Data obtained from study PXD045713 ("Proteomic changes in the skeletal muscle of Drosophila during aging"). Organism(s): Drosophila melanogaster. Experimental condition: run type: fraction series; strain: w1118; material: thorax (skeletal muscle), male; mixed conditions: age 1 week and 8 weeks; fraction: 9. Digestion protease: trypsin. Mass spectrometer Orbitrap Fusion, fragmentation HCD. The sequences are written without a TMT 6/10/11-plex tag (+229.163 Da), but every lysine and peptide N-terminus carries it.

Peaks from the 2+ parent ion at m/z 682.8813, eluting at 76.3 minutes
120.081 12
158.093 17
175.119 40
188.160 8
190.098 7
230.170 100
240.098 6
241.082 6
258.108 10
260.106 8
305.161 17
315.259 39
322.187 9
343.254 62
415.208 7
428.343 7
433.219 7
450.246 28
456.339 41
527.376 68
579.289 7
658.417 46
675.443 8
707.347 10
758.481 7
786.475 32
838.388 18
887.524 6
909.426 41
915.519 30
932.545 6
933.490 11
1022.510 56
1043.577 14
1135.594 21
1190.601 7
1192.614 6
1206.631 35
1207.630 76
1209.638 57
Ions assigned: y1 +R = 175.119, y2 +F = 322.187, y3 +Q = 450.246, y4 +E = 579.289, y5 +Q = 707.347, y6 +M = 838.388, y7 +A = 909.426, y8 +L = 1022.510, b1 +L = 343.254, b2 +L = 456.339, b3 +A = 527.376, b4 +M = 658.417, b5 +Q = 786.475, b6 +E = 915.519, b7 +Q = 1043.577, y1-NH3 = 158.093, y2-NH3 = 305.161, y3-NH3 = 433.219, a1 = 315.259, a2 = 428.343, a5 = 758.481, a6 = 887.524, int. QE-H2O = 240.098, int. QE = 258.108, int. MQ = 260.106, F immonium = 120.081, tag ion = 230.170
Putative peptide: LLAMQEQFR - 99%
Modified residues: only the fixed ones | Calculated monoisotopic mass: 1363.7485 Da | Share of listed intensity explained: 74% | Cleavages seen: 8 of 8 | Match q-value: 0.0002 | Protein match: Spectrin alpha chain (alpha-Spec, P13395) | Protein positions: 2027-2035 | Precursor neutral mass: 1363.748 Da